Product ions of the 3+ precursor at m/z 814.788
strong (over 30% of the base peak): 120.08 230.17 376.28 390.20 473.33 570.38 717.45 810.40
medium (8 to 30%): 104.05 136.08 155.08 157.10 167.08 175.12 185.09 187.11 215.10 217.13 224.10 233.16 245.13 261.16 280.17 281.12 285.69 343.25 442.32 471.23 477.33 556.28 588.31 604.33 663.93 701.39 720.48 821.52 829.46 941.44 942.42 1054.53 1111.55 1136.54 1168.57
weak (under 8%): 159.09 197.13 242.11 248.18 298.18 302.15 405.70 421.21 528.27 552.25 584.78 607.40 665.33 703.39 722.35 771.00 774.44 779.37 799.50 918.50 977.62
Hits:
* [+229.1629]-C[+57.0215]PPPEMLGGPSIFIFPPK[+229.1629]	confident, 99%
Share of listed intensity explained: 71%
Cleavages seen: 10 of 17
Neutral mass: 2441.342 Da
Stretches of unproven order: P2-E5, P10-I14
Annotation: 104.05 immonium M, 120.08 immonium F, 155.08 int(GP), 157.10 int(PS-CO), 167.08 int(PS-H2O), 185.09 int(PS), 224.10 int(GPS-H2O), 230.17 whole tag, 233.16 int(IF-CO), 242.11 int(GPS), 245.13 int(ML), 261.16 int(IF), 280.17 int(PSI-H2O), 285.69 y3 2+, 298.18 int(PSI), 376.28 y1, 390.20 b1, 421.21 int(PPPE), 471.23 int(PEML), 473.33 y2, 552.25 int(PPPEM), 570.38 y3, 665.33 int(PPPEML), 717.45 y4, 810.40 b5, 941.44 b6, 1054.53 b7, 1111.55 b8, 1168.57 b9

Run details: The sample was prepared from Felis catus. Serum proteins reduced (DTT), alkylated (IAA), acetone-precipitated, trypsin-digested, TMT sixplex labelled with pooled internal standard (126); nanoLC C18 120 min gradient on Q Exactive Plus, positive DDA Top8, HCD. Recorded for this sample: material: serum. The digest was prepared with trypsin.